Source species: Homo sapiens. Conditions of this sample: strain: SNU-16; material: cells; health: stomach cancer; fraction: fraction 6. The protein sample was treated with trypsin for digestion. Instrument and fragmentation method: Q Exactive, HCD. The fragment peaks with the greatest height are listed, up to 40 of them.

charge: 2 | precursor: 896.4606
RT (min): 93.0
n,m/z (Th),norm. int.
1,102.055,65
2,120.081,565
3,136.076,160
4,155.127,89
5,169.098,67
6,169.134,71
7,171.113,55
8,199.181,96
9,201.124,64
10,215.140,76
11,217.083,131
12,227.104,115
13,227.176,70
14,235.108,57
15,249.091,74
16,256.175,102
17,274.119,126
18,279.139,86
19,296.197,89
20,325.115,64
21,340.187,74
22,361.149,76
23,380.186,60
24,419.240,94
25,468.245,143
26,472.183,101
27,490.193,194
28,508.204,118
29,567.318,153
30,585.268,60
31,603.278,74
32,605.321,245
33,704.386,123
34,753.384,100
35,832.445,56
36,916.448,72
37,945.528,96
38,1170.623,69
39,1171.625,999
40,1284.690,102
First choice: GSFSEIPELQVWYTK[Label:13C(6)15N(2)], 99%
Chemical formula: C78[13C]6H122N16[15N]2O25; Share of listed intensity explained: 74%; Cleavages seen: 9 of 14; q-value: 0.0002; Taxon: Homo sapiens
Peak annotations: 102.055 [immonium E], 120.081 [immonium F], 136.076 [immonium Y], 155.127 [y1], 217.083 [internal SE], 227.104 [internal PE], 235.108 [internal SF], 256.175 [y2], 274.119 [b3-H2O], 340.187 [internal EIP], 361.149 [b4-H2O], 419.240 [y3], 468.245 [internal PELQ], 490.193 [b5-H2O], 508.204 [b5], 567.318 [internal PELQV], 603.278 [b6-H2O], 605.321 [y4], 704.386 [y5], 832.445 [y6], 945.528 [y7], 1171.625 [y9]